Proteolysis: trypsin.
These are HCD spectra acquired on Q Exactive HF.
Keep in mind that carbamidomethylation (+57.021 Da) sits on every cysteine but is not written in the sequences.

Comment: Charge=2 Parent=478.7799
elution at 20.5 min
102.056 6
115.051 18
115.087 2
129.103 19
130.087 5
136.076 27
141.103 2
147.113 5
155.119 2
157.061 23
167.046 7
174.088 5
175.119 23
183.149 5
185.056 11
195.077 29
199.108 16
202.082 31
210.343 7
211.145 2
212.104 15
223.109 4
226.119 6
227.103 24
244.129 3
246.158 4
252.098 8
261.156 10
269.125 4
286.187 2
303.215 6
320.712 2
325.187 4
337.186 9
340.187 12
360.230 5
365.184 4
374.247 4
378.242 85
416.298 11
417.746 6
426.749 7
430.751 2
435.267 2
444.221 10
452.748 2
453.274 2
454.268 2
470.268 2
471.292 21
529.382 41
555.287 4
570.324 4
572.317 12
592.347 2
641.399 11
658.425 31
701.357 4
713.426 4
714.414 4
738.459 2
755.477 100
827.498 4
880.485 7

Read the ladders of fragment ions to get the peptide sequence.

The neutral mass of the precursor (m/z 478.7799, 2+) is 955.545 Da.

Stepping through the y ions from the C-terminus, beginning from water plus a proton (19.018):
y1 175.119: +156.101 = R
y2 303.215: +128.096 = K
y3 416.298: +113.083 = L/I
y4 529.382: +113.084 = L/I
y5 658.425: +129.043 = E
y6 755.477: +97.052 = P
Spacing between the final y ion and MH+: 201.08 = possibly N + S (order not shown)

These singly charged ions give only part of the sequence: (201.08 Da)PELLKR. L is written for L/I.

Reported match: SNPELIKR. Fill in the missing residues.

Gap 201.08 -> SN (201.075)
Its calculated mass is 955.545 Da, and the precursor gives 955.545.

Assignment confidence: 0.99
Identified fragments: 175.12 y1, 303.22 y2, 416.30 y3, 529.38 y4, 658.43 y5, 755.48 y6, 378.24 y6++, 435.27 y7++, 202.08 b2, 286.19 y2-NH3, 641.40 y5-NH3, 320.71 y5-H2O++, 426.75 y7-NH3++, 185.06 b2-NH3, 174.09 a2, 470.27 parent-NH3++, 199.11 int(PE-CO), 212.10 int(NP), 227.10 int(PE), 340.19 int(PEL), 453.27 int(PELI), 102.06 imm. E